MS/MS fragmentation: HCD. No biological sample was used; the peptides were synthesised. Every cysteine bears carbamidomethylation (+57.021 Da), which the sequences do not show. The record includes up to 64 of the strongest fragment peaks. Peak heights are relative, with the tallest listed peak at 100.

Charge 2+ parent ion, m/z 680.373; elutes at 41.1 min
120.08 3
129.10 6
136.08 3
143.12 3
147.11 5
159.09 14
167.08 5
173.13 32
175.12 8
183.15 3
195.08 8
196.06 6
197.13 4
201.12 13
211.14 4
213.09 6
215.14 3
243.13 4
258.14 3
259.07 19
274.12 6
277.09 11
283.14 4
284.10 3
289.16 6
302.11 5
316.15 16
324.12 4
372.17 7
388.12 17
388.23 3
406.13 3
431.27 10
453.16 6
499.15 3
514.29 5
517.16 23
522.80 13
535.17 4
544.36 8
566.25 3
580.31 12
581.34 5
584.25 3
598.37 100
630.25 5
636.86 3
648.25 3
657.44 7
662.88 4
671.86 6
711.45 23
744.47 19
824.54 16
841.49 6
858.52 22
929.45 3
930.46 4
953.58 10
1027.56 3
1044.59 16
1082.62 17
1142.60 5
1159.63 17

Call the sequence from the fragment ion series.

Precursor record: m/z 680.373 | charge 2+ | neutral mass 1358.731 Da.

The y ions, taken from the C-terminus, build up from water plus a proton (19.018):
y1 147.11: +128.09 = K
y3 431.27: +284.16 = possibly Q + R
y4 544.36: +113.09 = L/I
y5 657.44: +113.08 = L/I
y6 744.47: +87.03 = S
y7 858.52: +114.05 = N
y8 1044.59: +186.07 = W
y9 1159.63: +115.04 = D
Subtracting the last y ion from MH+: 200.11 = possibly L/I + S, or T + V

b ladder, read from the N-terminal end, beginning with a proton (1.007):
b2 201.12: +200.11 = possibly L/I + S, or T + V
b3 316.15: +115.03 = D

These steps get as far as (200.11 Da)DWNSLL(284.16 Da)K, leaving the gaps open. Any L could be I.

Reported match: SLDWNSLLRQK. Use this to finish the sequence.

200.11 = SL (calculated 200.116)
284.16 = RQ (calculated 284.160)
The whole peptide comes to 1358.731 Da, against 1358.731 measured.

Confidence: very strong, 99%
Explained peaks: 129.10 (y1-H2O+) | 147.11 (y1+) | 159.09 (immonium W) | 173.13 (a2+) | 201.12 (b2+) | 258.14 (y2-NH3+) | 316.15 (b3+) | 431.27 (y3+) | 514.29 (y8-NH3++) | 522.80 (y8++) | 544.36 (y4+) | 580.31 (y9++) | 636.86 (y10++) | 657.44 (y5+) | 671.86 (precursor-NH3++) | 744.47 (y6+) | 841.49 (y7-NH3+) | 858.52 (y7+) | 1027.56 (y8-NH3+) | 1044.59 (y8+) | 1142.60 (y9-NH3+) | 1159.63 (y9+)